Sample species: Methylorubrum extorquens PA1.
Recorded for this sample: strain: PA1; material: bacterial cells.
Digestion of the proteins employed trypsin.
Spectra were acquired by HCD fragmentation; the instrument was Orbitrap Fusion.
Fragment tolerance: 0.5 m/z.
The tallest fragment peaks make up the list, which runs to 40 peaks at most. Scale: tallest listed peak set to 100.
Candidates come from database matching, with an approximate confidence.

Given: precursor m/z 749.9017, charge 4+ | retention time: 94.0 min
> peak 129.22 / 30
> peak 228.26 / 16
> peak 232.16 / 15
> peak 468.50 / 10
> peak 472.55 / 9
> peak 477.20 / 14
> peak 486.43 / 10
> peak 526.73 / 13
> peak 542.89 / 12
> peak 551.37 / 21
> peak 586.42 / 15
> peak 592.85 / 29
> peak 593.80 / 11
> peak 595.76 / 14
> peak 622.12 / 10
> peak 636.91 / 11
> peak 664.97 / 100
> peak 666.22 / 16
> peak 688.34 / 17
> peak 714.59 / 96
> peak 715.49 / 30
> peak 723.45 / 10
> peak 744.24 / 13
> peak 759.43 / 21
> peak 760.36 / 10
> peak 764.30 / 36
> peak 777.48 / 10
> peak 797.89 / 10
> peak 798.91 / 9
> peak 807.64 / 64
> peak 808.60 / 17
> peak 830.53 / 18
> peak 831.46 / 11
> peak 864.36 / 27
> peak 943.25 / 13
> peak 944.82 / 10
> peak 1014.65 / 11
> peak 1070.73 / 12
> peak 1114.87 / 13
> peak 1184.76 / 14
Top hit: VKQPSGTLSTAEAISVVGSGLALAAHFGDGR (almost certain, 99%)
Mods: none
Elemental formula: C130H214N38O43
Share of listed intensity explained: 64%
Peak identities: b2 228.26 | y2 232.16 | y9^2 472.55 | y5 551.37 | y12^2 592.85 | y14^2 664.97 | y6 688.34 | y15^2 714.59 | y7 759.43 | y7 13C 760.36 | y16^2 764.30 | y17^2 807.64 | y8 830.53 | y8 13C 831.46 | y18^2 864.36 | y10 1014.65 | b11 1070.73 | y12 1184.76